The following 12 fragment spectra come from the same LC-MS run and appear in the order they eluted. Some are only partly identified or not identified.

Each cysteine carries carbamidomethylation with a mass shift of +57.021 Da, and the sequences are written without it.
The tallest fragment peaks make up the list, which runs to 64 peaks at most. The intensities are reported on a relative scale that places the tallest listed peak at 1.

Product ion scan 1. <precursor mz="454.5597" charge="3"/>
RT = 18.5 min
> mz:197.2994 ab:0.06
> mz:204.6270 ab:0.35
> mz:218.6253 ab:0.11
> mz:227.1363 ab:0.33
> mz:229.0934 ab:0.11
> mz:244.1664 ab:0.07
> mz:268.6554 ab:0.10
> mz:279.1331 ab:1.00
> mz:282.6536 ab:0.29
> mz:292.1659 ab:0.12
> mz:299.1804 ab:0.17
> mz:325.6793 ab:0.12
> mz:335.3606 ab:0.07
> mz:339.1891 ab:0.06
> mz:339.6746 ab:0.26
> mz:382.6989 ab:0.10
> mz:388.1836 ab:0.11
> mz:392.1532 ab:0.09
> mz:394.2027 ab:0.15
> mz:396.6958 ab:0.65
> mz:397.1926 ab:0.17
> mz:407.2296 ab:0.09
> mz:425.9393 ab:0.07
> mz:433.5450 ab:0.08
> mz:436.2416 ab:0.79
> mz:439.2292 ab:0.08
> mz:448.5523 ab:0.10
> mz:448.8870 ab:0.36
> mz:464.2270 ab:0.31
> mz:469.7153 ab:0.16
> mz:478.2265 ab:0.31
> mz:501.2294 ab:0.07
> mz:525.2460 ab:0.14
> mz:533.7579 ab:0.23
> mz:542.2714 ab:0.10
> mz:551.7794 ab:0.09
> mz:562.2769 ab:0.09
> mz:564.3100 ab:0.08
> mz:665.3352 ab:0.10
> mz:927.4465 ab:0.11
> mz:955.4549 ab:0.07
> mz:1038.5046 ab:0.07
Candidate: no reliable match

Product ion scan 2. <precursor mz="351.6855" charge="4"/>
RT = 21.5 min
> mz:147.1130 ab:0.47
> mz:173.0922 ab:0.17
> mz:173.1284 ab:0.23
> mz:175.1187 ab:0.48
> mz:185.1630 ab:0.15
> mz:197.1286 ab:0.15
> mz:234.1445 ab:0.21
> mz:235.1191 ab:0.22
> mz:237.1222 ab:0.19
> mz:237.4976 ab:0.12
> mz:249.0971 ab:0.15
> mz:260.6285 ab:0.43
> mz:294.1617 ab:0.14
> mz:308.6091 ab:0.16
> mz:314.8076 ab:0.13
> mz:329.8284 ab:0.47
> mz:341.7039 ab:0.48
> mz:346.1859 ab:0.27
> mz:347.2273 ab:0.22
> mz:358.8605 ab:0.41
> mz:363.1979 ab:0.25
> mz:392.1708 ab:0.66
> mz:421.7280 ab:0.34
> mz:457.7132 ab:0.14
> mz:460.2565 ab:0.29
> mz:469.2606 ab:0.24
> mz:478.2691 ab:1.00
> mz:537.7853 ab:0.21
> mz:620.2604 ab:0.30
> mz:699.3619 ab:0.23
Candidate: not identified

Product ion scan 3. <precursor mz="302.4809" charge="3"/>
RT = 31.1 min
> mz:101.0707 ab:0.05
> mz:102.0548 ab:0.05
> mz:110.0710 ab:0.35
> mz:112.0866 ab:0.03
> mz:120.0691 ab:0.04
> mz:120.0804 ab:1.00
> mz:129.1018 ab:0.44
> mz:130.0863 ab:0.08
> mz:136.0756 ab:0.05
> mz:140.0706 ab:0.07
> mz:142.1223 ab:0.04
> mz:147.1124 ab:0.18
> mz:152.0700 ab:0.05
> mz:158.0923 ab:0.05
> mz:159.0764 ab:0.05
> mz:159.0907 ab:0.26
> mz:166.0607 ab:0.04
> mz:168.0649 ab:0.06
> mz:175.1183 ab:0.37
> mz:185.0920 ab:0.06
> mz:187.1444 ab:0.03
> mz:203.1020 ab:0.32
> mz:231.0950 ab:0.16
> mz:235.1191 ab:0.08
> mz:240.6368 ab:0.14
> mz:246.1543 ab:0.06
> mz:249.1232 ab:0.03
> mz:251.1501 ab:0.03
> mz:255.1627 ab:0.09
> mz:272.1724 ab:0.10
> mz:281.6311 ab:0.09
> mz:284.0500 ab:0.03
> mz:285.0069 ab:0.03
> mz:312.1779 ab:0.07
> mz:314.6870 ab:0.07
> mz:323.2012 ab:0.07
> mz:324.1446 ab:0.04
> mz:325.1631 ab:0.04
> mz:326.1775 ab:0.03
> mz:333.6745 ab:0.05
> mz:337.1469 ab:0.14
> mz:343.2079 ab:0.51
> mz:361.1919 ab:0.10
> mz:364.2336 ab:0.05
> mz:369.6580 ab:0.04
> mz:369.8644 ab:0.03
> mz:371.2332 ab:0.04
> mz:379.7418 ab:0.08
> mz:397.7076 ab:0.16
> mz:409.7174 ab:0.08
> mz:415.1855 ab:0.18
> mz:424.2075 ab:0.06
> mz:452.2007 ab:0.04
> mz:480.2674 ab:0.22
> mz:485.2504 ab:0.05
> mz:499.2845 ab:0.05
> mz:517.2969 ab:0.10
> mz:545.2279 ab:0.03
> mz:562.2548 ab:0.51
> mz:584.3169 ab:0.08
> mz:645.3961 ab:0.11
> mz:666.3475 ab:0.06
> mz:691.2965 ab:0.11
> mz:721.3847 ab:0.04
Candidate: unknown

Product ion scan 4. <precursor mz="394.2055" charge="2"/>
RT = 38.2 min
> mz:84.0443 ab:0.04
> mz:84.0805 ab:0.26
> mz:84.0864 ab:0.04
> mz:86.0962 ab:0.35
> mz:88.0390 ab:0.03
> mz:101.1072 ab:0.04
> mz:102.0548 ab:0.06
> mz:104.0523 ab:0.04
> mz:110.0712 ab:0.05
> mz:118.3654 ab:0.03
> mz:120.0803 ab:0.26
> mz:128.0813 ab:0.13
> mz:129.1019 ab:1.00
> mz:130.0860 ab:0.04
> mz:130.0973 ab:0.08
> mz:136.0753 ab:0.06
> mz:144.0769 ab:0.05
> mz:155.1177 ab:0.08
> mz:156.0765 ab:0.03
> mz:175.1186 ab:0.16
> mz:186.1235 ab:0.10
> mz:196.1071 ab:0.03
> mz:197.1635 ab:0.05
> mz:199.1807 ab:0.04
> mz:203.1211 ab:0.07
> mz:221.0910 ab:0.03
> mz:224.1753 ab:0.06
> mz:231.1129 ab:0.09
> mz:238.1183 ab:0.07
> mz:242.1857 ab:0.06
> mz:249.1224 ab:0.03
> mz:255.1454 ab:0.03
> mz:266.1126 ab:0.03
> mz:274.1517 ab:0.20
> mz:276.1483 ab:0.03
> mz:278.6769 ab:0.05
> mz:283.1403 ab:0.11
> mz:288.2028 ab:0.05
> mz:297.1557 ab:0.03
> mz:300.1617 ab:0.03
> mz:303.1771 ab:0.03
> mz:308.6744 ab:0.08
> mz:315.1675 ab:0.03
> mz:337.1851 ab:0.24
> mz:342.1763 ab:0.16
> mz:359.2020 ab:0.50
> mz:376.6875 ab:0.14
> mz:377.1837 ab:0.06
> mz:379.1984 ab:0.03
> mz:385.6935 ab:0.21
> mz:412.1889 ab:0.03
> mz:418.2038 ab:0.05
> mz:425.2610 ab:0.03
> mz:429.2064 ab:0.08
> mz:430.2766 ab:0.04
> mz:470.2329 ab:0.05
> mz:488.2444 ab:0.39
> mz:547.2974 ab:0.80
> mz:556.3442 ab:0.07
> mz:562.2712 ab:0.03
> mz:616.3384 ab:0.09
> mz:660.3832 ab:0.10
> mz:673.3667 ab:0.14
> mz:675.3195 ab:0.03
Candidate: no peptide assigned

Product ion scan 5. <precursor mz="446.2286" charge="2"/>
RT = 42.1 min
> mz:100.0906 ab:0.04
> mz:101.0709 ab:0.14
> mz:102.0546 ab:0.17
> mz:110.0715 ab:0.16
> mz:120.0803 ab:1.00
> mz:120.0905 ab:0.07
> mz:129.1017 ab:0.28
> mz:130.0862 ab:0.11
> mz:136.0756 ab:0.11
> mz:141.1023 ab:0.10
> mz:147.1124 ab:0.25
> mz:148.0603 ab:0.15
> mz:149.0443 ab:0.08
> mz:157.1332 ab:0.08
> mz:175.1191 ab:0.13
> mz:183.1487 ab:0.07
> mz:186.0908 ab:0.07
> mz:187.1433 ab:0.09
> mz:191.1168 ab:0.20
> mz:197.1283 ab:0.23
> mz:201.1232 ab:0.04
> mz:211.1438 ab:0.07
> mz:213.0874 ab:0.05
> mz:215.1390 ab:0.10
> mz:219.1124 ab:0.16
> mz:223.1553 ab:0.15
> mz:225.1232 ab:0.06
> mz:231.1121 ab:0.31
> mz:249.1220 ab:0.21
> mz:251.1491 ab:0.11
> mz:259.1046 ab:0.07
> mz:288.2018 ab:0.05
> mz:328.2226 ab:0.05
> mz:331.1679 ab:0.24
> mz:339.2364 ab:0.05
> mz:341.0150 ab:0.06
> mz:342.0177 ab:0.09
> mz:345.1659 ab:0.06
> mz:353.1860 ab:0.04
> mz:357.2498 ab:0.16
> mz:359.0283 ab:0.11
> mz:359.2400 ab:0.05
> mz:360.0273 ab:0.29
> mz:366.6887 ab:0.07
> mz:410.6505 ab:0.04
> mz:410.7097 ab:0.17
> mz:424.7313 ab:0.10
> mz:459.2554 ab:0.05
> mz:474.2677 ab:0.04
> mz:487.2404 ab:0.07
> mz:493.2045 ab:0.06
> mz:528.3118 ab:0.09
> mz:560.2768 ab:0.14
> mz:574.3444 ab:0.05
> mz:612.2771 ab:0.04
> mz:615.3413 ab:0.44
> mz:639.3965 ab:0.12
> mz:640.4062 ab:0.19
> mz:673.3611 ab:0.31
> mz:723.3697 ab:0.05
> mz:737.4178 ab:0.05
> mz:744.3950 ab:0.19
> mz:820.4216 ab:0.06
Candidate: no confident match

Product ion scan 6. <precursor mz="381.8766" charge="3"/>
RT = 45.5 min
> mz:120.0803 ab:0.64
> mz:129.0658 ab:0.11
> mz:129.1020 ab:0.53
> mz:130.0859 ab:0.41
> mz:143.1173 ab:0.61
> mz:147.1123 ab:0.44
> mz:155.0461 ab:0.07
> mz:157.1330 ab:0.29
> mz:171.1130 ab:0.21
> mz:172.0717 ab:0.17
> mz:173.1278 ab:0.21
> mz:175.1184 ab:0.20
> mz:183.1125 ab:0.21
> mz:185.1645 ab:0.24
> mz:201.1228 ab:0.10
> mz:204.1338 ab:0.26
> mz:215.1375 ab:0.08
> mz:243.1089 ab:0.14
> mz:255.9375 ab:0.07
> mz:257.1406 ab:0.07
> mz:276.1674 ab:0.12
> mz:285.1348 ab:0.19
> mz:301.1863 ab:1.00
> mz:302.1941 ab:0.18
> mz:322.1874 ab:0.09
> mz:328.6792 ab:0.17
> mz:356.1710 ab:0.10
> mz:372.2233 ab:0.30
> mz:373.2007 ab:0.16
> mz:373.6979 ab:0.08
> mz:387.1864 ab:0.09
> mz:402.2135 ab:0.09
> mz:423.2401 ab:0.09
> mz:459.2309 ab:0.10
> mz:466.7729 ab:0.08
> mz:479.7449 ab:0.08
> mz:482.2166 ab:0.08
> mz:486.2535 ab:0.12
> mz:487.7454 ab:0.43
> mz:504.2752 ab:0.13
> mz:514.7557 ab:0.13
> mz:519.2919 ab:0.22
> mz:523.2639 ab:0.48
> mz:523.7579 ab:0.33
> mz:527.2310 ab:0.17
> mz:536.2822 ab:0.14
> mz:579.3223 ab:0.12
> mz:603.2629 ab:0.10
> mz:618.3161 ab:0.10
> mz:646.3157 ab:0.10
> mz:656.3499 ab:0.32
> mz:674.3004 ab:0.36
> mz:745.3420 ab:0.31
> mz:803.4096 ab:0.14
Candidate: not identified

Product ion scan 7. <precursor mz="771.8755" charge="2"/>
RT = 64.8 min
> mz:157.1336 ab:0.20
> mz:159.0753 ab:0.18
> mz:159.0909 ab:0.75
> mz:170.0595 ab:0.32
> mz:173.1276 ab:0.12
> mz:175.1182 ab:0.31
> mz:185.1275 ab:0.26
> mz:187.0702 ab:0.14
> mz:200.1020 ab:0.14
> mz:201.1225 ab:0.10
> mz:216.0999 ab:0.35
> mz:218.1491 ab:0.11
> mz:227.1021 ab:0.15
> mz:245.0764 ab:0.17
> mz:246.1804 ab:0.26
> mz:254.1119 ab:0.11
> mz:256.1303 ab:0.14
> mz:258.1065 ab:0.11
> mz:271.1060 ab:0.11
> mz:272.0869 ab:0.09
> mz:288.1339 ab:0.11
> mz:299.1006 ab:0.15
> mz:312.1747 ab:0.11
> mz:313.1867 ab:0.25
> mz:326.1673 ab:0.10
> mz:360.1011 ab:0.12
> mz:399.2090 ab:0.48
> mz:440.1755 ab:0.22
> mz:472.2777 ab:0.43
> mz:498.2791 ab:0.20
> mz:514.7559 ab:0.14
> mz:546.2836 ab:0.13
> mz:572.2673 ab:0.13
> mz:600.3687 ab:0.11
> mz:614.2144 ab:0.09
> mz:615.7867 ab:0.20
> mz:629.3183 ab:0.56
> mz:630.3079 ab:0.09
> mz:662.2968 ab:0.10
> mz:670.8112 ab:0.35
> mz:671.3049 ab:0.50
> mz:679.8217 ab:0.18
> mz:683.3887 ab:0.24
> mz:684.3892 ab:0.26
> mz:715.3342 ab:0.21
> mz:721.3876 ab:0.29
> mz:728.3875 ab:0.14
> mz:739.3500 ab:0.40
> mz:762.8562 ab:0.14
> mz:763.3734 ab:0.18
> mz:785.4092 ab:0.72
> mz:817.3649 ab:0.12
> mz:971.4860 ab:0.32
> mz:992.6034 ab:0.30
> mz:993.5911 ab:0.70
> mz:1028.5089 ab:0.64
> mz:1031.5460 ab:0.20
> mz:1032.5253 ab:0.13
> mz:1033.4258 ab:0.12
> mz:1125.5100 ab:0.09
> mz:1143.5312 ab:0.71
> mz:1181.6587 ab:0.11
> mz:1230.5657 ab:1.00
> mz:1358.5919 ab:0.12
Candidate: unidentified

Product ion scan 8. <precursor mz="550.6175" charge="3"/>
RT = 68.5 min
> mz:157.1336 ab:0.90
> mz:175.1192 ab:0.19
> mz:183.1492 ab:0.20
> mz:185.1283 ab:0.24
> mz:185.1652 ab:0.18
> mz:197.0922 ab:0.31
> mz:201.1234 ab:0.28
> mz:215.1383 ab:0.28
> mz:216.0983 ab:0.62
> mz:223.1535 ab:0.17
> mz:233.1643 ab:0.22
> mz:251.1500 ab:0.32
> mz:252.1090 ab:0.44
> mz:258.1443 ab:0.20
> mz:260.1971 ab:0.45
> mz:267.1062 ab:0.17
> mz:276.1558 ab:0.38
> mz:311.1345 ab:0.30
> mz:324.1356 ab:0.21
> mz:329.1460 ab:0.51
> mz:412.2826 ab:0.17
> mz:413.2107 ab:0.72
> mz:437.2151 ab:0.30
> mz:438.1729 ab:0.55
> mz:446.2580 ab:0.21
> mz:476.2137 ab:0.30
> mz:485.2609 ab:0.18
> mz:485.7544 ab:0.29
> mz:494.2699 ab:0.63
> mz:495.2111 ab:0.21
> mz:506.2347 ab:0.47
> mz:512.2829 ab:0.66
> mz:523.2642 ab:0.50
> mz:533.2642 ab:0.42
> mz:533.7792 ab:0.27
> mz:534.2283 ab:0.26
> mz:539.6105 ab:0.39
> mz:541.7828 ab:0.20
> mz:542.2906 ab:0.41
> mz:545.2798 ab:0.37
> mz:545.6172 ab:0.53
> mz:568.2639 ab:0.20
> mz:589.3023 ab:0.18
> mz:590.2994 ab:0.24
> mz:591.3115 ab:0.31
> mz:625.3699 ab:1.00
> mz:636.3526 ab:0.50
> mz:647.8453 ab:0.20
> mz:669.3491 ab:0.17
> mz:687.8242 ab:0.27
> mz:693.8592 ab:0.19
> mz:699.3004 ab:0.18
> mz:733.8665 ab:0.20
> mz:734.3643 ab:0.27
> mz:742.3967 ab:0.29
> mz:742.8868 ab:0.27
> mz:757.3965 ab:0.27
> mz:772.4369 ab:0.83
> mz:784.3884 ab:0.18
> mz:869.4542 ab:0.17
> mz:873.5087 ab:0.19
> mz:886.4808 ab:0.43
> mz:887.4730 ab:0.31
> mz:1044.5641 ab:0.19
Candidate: unidentified

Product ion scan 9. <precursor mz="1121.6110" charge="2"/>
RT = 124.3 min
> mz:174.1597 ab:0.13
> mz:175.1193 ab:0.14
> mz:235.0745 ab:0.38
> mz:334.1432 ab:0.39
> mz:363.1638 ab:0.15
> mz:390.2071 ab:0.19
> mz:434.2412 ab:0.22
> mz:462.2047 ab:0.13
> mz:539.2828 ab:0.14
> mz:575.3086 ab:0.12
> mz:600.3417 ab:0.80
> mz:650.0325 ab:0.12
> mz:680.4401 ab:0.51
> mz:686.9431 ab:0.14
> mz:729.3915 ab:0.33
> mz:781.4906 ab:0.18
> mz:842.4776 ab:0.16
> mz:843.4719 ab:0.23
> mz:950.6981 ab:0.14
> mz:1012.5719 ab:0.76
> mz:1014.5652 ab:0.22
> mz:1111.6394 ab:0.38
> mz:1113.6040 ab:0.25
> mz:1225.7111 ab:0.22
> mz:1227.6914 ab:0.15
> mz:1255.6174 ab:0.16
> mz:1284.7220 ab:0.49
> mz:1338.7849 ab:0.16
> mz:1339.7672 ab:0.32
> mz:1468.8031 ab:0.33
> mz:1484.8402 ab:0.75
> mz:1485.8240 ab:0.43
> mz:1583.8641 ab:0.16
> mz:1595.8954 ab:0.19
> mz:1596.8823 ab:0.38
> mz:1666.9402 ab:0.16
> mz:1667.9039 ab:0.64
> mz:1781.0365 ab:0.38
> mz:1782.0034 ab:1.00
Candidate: no confident match
Several fragments fit a peptide of similar m/z: YAAGVLAQENLVGLLEPINTR (2+, m/z 1121.11): y1 175.1193, b4 363.1638, y3 390.2071, y6 729.3915, y7 842.4776, y9 1012.5719, y10 1111.6394

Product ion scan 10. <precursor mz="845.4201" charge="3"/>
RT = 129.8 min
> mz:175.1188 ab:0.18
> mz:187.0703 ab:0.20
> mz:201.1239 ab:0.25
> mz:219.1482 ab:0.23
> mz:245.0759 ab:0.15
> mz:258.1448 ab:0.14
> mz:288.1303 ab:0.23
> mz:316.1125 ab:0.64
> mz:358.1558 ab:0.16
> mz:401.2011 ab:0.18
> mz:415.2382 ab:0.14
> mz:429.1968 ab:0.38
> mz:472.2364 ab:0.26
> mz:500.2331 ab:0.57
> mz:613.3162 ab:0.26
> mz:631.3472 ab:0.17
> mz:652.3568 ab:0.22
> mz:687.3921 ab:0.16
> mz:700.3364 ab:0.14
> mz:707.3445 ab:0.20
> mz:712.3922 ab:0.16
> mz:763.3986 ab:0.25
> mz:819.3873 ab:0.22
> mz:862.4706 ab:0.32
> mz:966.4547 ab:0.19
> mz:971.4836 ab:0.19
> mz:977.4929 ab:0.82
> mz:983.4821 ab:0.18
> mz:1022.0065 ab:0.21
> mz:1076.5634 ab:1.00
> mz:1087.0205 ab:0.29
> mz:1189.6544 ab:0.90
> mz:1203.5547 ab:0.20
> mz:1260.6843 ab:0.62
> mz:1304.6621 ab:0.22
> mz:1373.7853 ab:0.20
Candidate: no peptide assigned

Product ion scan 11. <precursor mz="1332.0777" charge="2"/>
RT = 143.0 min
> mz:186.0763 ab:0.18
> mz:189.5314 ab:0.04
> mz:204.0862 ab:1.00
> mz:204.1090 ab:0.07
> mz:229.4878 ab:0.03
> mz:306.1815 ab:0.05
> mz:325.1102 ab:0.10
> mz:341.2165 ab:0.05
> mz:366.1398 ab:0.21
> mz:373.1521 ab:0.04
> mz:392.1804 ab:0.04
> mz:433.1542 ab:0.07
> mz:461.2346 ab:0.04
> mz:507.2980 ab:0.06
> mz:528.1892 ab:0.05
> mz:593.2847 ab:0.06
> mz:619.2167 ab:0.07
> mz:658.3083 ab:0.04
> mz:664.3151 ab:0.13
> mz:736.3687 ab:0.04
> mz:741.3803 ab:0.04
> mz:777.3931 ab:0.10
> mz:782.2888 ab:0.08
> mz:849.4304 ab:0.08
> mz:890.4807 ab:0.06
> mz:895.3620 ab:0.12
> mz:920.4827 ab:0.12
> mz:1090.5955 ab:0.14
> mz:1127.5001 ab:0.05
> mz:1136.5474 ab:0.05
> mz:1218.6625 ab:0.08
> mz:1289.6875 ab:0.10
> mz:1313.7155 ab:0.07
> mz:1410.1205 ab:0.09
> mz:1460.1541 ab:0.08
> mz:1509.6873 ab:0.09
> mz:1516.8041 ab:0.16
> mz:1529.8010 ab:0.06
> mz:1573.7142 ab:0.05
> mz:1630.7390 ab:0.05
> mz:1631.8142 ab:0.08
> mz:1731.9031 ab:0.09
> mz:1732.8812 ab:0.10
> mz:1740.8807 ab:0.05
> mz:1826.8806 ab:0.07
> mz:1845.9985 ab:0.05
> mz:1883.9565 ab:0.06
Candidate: unidentified

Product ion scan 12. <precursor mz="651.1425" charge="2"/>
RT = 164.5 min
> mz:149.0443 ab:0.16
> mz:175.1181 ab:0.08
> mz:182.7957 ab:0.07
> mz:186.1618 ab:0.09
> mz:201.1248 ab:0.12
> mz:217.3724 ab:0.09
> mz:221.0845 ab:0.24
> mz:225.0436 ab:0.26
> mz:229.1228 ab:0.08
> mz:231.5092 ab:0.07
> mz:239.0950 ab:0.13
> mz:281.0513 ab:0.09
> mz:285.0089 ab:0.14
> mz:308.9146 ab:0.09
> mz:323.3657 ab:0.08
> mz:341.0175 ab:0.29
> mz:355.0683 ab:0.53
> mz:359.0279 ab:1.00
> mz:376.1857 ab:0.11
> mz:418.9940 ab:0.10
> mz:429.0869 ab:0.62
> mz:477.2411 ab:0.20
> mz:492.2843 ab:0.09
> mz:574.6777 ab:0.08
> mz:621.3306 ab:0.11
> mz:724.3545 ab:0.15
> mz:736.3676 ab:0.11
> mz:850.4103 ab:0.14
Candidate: unassigned

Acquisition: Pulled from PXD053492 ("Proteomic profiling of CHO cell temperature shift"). Taxon: Cricetulus griseus. Experimental condition: strain: CHO-K1 (monoclonal antibody producing); material: cells; medium: SFM-II; treatment: temperature shift to 31 °C. The peptides result from digestion with trypsin. The measurements used Orbitrap Eclipse as the mass spectrometer and HCD for fragmentation.